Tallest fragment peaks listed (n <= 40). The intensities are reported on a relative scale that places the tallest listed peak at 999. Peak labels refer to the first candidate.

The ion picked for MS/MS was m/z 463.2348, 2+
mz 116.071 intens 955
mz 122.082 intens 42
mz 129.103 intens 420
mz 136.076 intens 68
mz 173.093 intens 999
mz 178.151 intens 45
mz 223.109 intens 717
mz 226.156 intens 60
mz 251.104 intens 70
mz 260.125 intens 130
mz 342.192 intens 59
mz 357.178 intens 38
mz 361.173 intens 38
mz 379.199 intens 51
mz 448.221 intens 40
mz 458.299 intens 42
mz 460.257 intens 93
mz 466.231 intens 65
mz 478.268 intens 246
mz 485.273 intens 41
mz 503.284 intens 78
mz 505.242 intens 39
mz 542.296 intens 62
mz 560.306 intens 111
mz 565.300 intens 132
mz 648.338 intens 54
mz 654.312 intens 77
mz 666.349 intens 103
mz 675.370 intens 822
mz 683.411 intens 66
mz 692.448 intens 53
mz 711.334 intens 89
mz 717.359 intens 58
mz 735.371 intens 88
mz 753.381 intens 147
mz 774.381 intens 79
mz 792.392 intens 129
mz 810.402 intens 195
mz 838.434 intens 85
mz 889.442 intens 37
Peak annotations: y1 116.07, immonium Y 136.08, y2 173.09, a2 223.11, b2 251.10, y3 260.13, y4 361.17, b3 379.20, b4-H2O 460.26, b4 478.27, b5 565.30, b6-H2O 648.34, b6 666.35, y7 675.37, b7-H2O 735.37, b7 753.38, b8-H2O 792.39, b8 810.40, y8 838.43
Putative peptide: SYKVSTSGP [very high, 99%]
Chemical formula: C40H64N10O15
Calculated mass: 924.4553 Da
Matched intensity: 76%
Backbone bonds with an ion: 8 of 8
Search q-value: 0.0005
Protein: Keratin, type II cytoskeletal 8 (KRT8, P05787)
Location: 9-17
Protein's organism: Homo sapiens
Neutral mass: 924.455 Da

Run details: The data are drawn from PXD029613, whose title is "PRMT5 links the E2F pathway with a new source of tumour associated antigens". The sample analysed here came from Homo sapiens. Conditions of this sample: strain: HCT116; material: colon cancer cells. The peptides under study were measured in the absence of a protease digestion step. Instrument | Orbitrap Fusion Lumos.